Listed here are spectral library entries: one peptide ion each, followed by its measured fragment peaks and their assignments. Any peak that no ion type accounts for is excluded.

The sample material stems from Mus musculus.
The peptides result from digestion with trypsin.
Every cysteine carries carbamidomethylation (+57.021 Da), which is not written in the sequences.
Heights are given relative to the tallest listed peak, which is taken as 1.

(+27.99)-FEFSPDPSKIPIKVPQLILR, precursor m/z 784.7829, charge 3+
m/z 101.071 (I=0.023) imm. Q
m/z 102.055 (I=0.240) imm. E
m/z 120.081 (I=0.774) imm. F
m/z 148.076 (I=0.070) a1
m/z 175.119 (I=0.136) y1
m/z 176.071 (I=0.044) b1
m/z 183.149 (I=0.088) int(IP-CO)
m/z 185.092 (I=0.062) int(SP)
m/z 207.113 (I=0.066) int(FS-CO)
m/z 211.143 (I=0.055) int(IP)
m/z 213.087 (I=0.137) int(PD)
m/z 216.134 (I=0.038) int(SK)
m/z 226.118 (I=0.042) int(PQ)
m/z 228.171 (I=0.022) int(KV)
m/z 235.107 (I=0.114) int(FS)
m/z 277.118 (I=0.056) a2
m/z 287.102 (I=0.033) b2-H2O
m/z 300.119 (I=0.045) int(SPD)
m/z 305.113 (I=0.672) b2
m/z 313.186 (I=0.282) int(PSK)
m/z 339.200 (I=0.030) int(PQL)
m/z 339.238 (I=0.091) int(KIP)
m/z 361.730 (I=0.021) y6-NH3++
m/z 370.245 (I=0.226) y6++
m/z 397.171 (I=0.059) int(SPDP)
m/z 424.185 (I=0.082) a3
m/z 426.271 (I=0.234) int(PSKI)
m/z 428.211 (I=0.026) int(DPSK)
m/z 438.310 (I=0.050) int(PIKV)
m/z 452.181 (I=0.259) b3
m/z 483.825 (I=0.028) y8++
m/z 511.218 (I=0.022) a4
m/z 514.372 (I=0.046) y4
m/z 521.203 (I=0.065) b4-H2O
m/z 525.267 (I=0.186) int(PDPSK)
m/z 539.213 (I=0.126) b4
m/z 588.895 (I=0.100) y10++
m/z 634.394 (I=0.042) y17+++
m/z 638.350 (I=0.211) int(PDPSKI)
m/z 642.433 (I=0.044) y5
m/z 722.456 (I=0.025) y6-NH3
m/z 739.482 (I=1.000) y6
m/z 779.109 (I=0.039) precursor-NH3+++
m/z 798.926 (I=0.024) b14-NH3++
m/z 801.527 (I=0.446) y14++
m/z 807.427 (I=0.052) b14++
m/z 838.551 (I=0.229) y7
m/z 859.042 (I=0.044) y15++
m/z 907.567 (I=0.377) y16++
m/z 951.086 (I=0.215) y17++
m/z 966.647 (I=0.183) y8
m/z 1024.619 (I=0.099) y18++
m/z 1079.729 (I=0.046) y9
m/z 1148.563 (I=0.024) a10
m/z 1158.549 (I=0.025) b10-H2O
m/z 1176.551 (I=0.103) b10
m/z 1176.790 (I=0.872) y10
m/z 1289.870 (I=0.093) y11
m/z 1386.701 (I=0.066) b12
Posterior probability: 85%

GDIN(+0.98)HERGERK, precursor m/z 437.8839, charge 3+
m/z 102.055 (I=0.103) imm. E
m/z 110.071 (I=0.217) imm. H
m/z 129.102 (I=0.236) y1-H2O
m/z 130.086 (I=0.112) y1-NH3
m/z 145.061 (I=0.147) a2
m/z 147.113 (I=0.098) y1
m/z 173.056 (I=0.126) b2
m/z 201.123 (I=0.224) int(DI-CO)
m/z 229.117 (I=0.053) int(DI)
m/z 303.212 (I=0.038) y2
m/z 323.191 (I=0.058) y5++
m/z 342.840 (I=0.065) y8+++
m/z 380.537 (I=0.187) y9+++
m/z 387.716 (I=0.099) y6++
m/z 412.189 (I=0.035) b7++
m/z 418.878 (I=0.194) y10+++
m/z 431.878 (I=0.113) precursor-H2O+++
m/z 432.203 (I=0.056) precursor-NH3+++
m/z 440.705 (I=0.053) b8++
m/z 447.237 (I=0.035) y7-H2O++
m/z 447.732 (I=0.107) y7-NH3++
m/z 456.244 (I=0.644) y7++
m/z 489.280 (I=0.032) y4
m/z 504.754 (I=0.113) y8-H2O++
m/z 505.247 (I=0.132) y8-NH3++
m/z 513.757 (I=1.000) y8++
m/z 561.294 (I=0.051) y9-H2O++
m/z 561.789 (I=0.074) y9-NH3++
m/z 570.299 (I=0.556) y9++
m/z 619.291 (I=0.021) y10-NH3++
m/z 627.812 (I=0.065) y10++
Posterior probability: 99%